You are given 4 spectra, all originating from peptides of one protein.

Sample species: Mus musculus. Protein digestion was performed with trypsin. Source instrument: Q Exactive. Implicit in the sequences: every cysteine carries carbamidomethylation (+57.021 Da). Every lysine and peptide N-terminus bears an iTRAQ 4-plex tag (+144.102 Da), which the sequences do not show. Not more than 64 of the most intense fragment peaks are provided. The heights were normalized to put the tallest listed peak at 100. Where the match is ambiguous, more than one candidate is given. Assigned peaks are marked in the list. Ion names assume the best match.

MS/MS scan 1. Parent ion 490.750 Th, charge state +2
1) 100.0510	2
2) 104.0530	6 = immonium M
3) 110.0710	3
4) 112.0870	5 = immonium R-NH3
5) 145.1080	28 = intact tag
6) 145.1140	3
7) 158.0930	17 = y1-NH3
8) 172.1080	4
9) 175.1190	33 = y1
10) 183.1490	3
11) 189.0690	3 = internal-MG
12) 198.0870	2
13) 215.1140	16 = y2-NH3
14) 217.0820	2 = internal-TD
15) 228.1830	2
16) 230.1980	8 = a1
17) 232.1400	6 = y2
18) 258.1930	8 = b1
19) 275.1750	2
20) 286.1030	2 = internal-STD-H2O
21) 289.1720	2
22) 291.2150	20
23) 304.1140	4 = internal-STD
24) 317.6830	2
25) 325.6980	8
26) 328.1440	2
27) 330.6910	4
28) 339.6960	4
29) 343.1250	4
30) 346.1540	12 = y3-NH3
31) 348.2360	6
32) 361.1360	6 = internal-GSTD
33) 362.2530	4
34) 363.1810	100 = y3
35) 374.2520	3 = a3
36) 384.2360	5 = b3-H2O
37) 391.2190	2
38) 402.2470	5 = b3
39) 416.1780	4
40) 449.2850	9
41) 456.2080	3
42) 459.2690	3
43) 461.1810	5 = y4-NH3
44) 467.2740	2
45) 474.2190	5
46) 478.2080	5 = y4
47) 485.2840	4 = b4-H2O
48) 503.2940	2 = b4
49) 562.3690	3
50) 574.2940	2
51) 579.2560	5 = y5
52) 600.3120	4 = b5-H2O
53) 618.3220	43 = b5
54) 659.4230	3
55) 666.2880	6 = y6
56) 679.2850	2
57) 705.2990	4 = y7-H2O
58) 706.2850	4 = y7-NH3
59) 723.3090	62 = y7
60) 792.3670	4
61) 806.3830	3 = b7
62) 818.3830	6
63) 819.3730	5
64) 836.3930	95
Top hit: LGSTDMGR
Confidence: very high

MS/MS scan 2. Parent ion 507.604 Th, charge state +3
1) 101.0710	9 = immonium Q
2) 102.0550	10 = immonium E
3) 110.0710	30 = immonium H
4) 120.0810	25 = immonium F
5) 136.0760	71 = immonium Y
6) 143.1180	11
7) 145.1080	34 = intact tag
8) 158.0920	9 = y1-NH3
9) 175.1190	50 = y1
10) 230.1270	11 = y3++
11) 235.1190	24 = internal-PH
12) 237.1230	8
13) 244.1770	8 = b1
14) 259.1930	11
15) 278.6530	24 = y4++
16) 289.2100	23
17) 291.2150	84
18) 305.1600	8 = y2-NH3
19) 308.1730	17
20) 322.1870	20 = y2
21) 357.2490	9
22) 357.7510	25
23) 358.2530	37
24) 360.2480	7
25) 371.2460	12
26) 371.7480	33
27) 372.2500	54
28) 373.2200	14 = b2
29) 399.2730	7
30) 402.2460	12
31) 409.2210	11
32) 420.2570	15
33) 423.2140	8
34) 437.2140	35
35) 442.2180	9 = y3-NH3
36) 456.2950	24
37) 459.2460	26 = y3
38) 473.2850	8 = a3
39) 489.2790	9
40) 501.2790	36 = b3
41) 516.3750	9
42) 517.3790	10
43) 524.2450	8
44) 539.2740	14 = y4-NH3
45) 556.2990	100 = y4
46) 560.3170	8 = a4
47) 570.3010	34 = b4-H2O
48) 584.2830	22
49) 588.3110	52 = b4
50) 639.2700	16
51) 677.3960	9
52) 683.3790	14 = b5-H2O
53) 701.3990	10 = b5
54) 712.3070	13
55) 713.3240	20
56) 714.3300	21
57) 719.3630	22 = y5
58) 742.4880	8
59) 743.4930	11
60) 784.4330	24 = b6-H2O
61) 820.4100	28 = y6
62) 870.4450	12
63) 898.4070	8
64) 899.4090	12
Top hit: VEQSLTYPHFR
Confidence: very high

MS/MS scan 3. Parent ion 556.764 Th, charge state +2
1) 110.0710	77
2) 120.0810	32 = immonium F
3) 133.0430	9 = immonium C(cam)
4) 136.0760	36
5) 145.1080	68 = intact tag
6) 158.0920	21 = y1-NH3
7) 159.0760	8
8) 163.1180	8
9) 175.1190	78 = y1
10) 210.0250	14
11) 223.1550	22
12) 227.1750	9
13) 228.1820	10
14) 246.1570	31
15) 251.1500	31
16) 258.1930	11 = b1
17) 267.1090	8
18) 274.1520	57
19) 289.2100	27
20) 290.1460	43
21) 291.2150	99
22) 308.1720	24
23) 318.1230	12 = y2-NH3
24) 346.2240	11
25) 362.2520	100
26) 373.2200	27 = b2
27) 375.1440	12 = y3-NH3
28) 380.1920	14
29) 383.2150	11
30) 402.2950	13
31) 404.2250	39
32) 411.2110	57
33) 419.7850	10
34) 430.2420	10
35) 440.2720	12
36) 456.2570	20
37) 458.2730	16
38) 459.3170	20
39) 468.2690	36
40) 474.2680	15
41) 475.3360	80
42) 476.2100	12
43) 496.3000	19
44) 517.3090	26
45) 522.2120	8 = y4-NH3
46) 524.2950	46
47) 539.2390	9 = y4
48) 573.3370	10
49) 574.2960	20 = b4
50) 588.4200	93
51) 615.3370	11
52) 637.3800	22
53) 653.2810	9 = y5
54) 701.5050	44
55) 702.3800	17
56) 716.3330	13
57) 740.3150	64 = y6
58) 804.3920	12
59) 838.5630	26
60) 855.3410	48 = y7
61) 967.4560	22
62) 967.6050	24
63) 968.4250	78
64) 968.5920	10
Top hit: LDSNFGCR
Confidence: very high

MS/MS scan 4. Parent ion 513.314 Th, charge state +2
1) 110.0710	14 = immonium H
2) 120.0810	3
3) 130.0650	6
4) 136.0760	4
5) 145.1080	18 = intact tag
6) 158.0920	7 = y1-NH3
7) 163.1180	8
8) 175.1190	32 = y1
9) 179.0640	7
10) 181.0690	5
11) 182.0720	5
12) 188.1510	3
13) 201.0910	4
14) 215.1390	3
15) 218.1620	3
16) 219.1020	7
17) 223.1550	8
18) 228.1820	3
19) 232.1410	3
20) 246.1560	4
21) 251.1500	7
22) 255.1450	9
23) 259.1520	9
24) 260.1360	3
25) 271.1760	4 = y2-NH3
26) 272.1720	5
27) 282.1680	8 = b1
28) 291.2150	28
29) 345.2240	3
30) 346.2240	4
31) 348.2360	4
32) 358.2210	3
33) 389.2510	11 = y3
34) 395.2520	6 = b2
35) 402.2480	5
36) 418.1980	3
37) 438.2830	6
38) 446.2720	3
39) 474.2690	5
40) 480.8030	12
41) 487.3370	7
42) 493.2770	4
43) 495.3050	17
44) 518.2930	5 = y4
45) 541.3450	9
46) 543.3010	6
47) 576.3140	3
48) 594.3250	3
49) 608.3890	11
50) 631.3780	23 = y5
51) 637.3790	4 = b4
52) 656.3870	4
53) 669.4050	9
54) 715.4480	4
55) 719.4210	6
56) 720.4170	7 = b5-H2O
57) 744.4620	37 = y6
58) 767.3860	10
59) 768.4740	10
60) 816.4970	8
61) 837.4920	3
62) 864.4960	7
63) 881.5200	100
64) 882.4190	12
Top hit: HILETLR
Confidence: very high

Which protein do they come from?
Alpha-1-antitrypsin 1-6 (Serpina1f, Q9DCQ7).

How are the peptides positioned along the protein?
HILETLR (93-99), LDSNFGCR (212-219), VEQSLTYPHFR (282-292), LGSTDMGR (374-381).

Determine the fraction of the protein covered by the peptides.
Covered: 34 of 411 residues = 8%.